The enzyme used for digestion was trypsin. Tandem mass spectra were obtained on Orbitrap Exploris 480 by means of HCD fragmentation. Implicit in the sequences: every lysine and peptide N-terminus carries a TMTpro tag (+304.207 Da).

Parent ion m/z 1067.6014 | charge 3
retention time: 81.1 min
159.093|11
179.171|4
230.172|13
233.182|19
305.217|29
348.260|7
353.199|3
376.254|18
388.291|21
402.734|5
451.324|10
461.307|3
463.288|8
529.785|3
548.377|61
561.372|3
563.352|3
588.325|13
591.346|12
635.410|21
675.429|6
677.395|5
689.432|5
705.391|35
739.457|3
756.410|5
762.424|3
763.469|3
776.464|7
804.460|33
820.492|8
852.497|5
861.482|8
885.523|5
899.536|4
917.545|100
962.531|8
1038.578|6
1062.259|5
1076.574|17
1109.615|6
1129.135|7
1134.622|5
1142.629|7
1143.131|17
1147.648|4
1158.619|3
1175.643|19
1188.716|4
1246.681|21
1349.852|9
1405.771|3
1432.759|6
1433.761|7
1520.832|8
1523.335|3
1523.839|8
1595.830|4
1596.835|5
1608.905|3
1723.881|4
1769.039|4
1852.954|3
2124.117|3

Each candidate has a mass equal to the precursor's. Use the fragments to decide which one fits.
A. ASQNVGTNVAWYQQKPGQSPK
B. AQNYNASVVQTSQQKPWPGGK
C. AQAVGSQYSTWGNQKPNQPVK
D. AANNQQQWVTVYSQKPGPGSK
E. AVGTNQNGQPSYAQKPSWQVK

Select A (ASQNVGTNVAWYQQKPGQSPK).

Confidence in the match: 0.99
Assigned peaks: {"451.324": "y1", "548.377": "y2", "635.410": "y3", "763.469": "y4", "820.492": "y5", "917.545": "y6", "1349.852": "y7", "675.429": "y7 2+", "739.457": "y8 2+", "1769.039": "y10", "376.254": "b1", "463.288": "b2", "591.346": "b3", "705.391": "b4", "804.460": "b5", "861.482": "b6", "962.531": "b7", "1076.574": "b8", "1175.643": "b9", "1246.681": "b10", "1432.759": "b11", "1595.830": "b12", "1723.881": "b13", "1142.629": "b15 2+", "899.536": "y6-H2O", "1158.619": "b9-NH3", "348.260": "a1", "563.352": "a3", "677.395": "a4", "776.464": "a5", "1147.648": "a9", "561.372": "internal QK", "689.432": "internal QQK", "852.497": "internal YQQK", "159.093": "imm(W)", "305.217": "cleaved tag", "1143.131": "b15 2+ isotope", "1433.761": "b11 isotope", "1596.835": "b12 isotope"}